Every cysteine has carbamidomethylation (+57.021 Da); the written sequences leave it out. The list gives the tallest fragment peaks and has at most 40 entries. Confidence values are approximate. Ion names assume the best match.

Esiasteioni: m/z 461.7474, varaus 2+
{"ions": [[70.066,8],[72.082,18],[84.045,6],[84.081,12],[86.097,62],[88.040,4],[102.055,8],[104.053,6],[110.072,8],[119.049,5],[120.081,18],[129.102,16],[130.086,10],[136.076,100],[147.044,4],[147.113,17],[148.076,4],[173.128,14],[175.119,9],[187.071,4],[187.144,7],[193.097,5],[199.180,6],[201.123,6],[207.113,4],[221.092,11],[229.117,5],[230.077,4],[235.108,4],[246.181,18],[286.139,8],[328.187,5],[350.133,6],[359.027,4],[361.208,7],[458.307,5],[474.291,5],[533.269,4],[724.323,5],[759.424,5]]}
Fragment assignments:
y1 +K	147.113
y2 +V	246.181
y3 +D	361.208
y4 +I	474.291
y7 +GEV	759.424
b2 +YG	221.092
b3 +E	350.133
y1-H2O	129.102
y1-NH3	130.086
a2	193.097
internal GE	187.071
internal EV-CO	201.123
internal EV	229.117
internal GEV	286.139
internal VID	328.187
immonium V	72.082
immonium E-H2O	84.045
immonium K-NH3	84.081
immonium L/I	86.097
immonium D	88.040
immonium E	102.055
immonium Y	136.076
Sequence: YGEVIDVK, probability 0.99
Molecular formula: C42H67N9O14; Calculated mass: 921.4807 Da; Precursor error: -0.5 ppm; Bonds covered: 7 of 7; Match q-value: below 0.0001

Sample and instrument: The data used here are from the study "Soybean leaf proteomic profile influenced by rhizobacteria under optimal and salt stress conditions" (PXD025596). Organism(s): Glycine max. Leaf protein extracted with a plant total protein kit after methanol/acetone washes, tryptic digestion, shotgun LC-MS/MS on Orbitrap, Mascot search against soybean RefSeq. Experimental condition: material: leaf; setting: growth chamber, vermiculite; time: 28 days after planting. The sample was digested using trypsin. Run on Q Exactive HF.